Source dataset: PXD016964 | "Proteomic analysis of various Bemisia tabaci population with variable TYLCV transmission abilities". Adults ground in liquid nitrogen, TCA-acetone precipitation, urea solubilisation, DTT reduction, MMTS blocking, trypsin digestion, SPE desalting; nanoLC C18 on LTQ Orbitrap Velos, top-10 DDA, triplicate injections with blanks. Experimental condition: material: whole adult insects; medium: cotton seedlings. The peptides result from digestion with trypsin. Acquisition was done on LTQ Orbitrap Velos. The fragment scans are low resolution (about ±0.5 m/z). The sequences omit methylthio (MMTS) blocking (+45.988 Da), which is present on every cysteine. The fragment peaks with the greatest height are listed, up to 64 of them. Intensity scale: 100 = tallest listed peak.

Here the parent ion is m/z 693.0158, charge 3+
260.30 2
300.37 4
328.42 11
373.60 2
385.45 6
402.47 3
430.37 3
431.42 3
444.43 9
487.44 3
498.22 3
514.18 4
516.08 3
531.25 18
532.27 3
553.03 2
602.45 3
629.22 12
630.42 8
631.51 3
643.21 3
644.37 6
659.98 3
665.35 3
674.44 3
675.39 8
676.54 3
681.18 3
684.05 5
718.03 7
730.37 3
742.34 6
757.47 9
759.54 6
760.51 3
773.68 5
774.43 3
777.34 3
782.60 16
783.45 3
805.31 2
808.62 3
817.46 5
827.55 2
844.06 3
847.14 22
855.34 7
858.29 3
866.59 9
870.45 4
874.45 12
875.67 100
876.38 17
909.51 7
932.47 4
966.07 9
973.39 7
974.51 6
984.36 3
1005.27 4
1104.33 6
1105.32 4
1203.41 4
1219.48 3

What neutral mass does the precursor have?
That works out to 2076.026 Da: (m/z − 1.00728) × 3.

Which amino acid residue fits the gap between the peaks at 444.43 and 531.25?
Subtraction gives 86.82, which matches the residue mass of serine (S) (87.03).

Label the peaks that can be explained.
260.30 (y2); 328.42 (b3); 444.43 (y4); 487.44 (y9^2+); 514.18 (b5); 531.25 (y5); 532.27 (y5 M+1); 643.21 (b6); 674.44 (y12^2+); 718.03 (y13^2+); 730.37 (b7); 759.54 (y7); 760.51 (y7 M+1); 782.60 (y14^2+); 817.46 (b15^2+); 847.14 (y15^2+); 858.29 (b8); 866.59 (y16-H2O^2+); 874.45 (y8); 875.67 (y16^2+); 909.51 (b17^2+); 966.07 (b18^2+); 1005.27 (b9); 1203.41 (b11)

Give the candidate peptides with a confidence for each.
[Acetyl]-GDLGEESQFVVDEVSAIIK, near certain

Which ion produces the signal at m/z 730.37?
m/z 730.37 is b7: the first 7 residues (GDLGEES), charge 1+.

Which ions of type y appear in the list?
y2, y4, y5, y7, y8, y9, y12, y13, y14, y15 and y16.